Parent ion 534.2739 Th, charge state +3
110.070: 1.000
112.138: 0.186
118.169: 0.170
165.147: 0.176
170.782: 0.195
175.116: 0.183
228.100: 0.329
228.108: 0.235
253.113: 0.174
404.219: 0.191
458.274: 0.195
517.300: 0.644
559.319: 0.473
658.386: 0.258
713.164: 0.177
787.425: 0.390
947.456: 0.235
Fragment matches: y1+ = 175.116 | y4+ = 404.219 | y5+ = 517.300 | b2+ = 458.274 | b3+ = 559.319 | b4+ = 658.386 | b5+ = 787.425 | b6+ = 947.456 | imm H = 110.070
Shortlist:
  [+229.1629]-EVTVEC[+57.0215]HIAGTR	firm
Formula: C64[13C]4H114N19[15N]O22S | Calculated monoisotopic mass: 1599.8242 Da | Precursor error: -15.2 ppm | Share of listed intensity explained: 68% | Bonds covered: 8 of 11 | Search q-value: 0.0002 | Species: Mus musculus

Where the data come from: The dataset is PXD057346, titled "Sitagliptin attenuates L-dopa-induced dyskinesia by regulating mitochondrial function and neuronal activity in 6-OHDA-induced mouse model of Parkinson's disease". The origin of the sample is Mus musculus. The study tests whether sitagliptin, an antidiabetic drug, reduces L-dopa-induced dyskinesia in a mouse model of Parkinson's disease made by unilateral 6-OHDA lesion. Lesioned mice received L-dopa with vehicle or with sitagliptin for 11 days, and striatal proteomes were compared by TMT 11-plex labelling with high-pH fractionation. Recorded for this sample: run type: fraction series; material: striatum; mixed conditions: vehicle + L-dopa and sitagliptin + L-dopa; fraction: fraction 05. enzyme=trypsin. MS2 spectra: HCD, acquired on Orbitrap Exploris 240.